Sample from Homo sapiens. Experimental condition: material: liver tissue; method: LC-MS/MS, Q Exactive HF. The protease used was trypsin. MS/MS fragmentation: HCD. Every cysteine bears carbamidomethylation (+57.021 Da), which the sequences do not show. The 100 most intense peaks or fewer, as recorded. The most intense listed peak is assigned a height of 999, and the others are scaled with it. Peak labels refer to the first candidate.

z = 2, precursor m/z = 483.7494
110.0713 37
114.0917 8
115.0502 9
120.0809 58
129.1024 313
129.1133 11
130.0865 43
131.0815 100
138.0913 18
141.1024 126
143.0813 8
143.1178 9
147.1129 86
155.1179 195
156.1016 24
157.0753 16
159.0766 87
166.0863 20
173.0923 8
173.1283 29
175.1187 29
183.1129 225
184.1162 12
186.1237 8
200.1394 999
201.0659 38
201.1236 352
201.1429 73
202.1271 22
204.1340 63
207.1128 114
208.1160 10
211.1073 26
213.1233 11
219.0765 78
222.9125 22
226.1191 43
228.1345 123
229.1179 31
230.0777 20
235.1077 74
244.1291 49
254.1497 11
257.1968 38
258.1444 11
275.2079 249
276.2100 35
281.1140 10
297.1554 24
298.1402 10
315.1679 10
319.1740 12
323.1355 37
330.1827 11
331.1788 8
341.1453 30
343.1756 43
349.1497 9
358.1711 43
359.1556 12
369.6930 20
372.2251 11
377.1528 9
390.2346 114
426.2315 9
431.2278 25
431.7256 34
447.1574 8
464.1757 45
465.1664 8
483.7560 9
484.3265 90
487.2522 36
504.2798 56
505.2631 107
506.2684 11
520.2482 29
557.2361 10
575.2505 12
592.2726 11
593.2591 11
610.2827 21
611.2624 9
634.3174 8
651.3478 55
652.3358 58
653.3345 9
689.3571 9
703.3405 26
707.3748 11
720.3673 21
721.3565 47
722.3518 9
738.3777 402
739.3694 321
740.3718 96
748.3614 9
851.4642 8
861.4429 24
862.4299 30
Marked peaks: y1 +K = 147.1129; y2 +K = 275.2079; y3 +D = 390.2346; y4 +N = 504.2798; y5 +F = 651.3478; y6 +S = 738.3777; y6 2+ = 369.6930; y7 +I = 851.4642; y7 2+ = 426.2315; b2 +N[Deamidated]I = 229.1179; y1-H2O = 129.1024; y1-NH3 = 130.0865; y2-H2O = 257.1968; y3-H2O = 372.2251; y4-NH3 = 487.2522; y4-NH3 2+ = 244.1291; y5-NH3 = 634.3174; y6-H2O = 720.3673; y6-NH3 = 721.3565; b2-H2O = 211.1073; b3-H2O = 298.1402; a2 = 201.1236; internal SFN = 349.1497; internal NDK = 358.1711; internal SFND = 464.1757; F immonium = 120.0809; a2 iso1 = 202.1271; y2 iso1 = 276.2100
ID: N[Deamidated]ISFNDKK 50%; or NISFNDKK via the M+1 peak 30%; or NISFN[Deamidated]DKK 20%
Precursor neutral mass: 965.484 Da